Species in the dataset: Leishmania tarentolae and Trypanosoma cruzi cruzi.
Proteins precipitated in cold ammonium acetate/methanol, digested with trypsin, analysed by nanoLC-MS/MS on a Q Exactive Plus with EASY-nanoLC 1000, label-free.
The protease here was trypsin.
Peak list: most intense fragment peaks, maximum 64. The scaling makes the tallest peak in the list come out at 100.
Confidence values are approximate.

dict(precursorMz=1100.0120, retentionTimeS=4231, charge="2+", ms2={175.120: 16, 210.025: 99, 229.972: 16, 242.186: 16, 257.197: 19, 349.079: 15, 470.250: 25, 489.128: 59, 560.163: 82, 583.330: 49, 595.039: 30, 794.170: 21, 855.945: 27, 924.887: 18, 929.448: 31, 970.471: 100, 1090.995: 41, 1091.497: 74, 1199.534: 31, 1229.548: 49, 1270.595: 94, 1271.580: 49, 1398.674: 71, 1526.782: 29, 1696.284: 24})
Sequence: C[Pyro-carbamidomethyl]SEEALKKANDGQSDLSHAR
Reliability: moderate
Measured neutral mass: 2198.009 Da
Annotated peaks:
175.120	y1
242.186	int LK
257.197	int KK
470.250	y4
489.128	b4
560.163	b5
583.330	y5
855.945	y16(2+)
929.448	b8
970.471	y9
1090.995	precursor-H2O(2+)
1091.497	precursor-NH3(2+)
1199.534	y11
1229.548	b11
1270.595	y12
1398.674	y13
1526.782	y14